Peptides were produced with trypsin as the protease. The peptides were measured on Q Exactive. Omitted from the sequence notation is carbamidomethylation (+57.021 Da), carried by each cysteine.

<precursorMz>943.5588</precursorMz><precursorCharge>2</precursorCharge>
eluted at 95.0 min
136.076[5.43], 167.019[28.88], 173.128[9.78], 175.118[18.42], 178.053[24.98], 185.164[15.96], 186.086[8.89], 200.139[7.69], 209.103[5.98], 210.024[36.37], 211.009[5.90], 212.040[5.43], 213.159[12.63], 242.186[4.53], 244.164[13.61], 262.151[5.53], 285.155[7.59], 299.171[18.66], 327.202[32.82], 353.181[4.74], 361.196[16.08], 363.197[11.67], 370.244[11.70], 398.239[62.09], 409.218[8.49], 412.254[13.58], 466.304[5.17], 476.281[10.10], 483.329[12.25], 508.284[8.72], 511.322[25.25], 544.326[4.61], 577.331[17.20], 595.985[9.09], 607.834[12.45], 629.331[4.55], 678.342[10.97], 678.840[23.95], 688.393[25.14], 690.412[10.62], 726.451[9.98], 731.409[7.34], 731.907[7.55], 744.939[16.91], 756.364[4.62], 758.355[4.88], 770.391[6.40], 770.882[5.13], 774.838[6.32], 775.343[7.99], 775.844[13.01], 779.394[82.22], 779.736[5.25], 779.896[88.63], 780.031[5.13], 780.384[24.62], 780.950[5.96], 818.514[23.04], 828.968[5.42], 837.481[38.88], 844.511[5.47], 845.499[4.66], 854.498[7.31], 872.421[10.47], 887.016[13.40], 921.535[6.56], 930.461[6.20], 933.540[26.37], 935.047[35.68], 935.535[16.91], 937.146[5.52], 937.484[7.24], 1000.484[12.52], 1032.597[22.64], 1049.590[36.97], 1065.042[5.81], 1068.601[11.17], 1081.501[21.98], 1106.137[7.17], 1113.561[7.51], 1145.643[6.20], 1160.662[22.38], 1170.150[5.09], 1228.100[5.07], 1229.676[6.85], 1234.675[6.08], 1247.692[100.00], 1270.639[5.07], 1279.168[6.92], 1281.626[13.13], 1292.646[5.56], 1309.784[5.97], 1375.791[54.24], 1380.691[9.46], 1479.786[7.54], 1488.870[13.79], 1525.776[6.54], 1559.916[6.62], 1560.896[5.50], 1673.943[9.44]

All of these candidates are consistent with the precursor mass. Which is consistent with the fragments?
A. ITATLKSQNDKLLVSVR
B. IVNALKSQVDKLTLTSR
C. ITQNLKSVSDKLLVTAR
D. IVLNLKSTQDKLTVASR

B, i.e. IVNALKSQVDKLTLTSR. b and y ions with a match: 2 for A, 27 for B, 3 for C and 8 for D.

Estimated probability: 0.99
Marked peaks: 175.118 (y1); 185.164 (a2); 186.086 (internal NA); 213.159 (b2); 242.186 (internal LK); 262.151 (y2); 285.155 (internal VNA); 299.171 (internal NAL); 327.202 (b3); 363.197 (y3); 370.244 (a4); 398.239 (b4); 476.281 (y4); 483.329 (a5); 508.284 (y9-NH3^2); 511.322 (b5); 577.331 (y5); 688.393 (y12^2); 690.412 (y6); 726.451 (b7); 744.939 (y13^2); 818.514 (y7); 828.968 (y15-NH3^2); 837.481 (y15^2); 854.498 (b8); 887.016 (y16^2); 933.540 (y8); 935.047 (p-NH3^2); 1032.597 (y9); 1068.601 (b10); 1160.662 (y10); 1229.676 (y11-H2O); 1247.692 (y11); 1309.784 (b12); 1375.791 (y12); 1488.870 (y13); 1559.916 (y14); 1673.943 (y15)